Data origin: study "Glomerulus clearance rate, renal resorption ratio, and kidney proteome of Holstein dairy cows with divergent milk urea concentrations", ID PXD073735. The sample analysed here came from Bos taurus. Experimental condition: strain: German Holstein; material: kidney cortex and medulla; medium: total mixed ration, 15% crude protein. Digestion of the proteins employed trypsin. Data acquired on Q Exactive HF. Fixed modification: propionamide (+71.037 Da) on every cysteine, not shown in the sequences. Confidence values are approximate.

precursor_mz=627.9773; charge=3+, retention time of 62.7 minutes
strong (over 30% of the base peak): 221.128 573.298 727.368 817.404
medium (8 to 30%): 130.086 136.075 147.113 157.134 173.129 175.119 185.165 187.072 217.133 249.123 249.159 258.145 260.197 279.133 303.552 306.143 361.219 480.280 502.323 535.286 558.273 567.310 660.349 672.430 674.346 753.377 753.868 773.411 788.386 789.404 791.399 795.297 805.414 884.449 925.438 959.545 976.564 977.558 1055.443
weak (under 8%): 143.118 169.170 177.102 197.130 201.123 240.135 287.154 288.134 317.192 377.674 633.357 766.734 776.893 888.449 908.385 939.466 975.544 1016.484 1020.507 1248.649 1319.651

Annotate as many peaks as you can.
221.128 a2, 817.404 y15++, 147.113 y1, 753.377 y13++, 249.123 b2, 306.143 b3, 130.086 y1-NH3, 567.310 y9++, 660.349 y11++, 258.145 y2-H2O, 480.280 y8++, 633.357 y5, 1248.649 y10, 288.134 b3-H2O

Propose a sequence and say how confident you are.
TFGAGEADCGLRPLFEK
Est. probability: 99%
Alternatives: none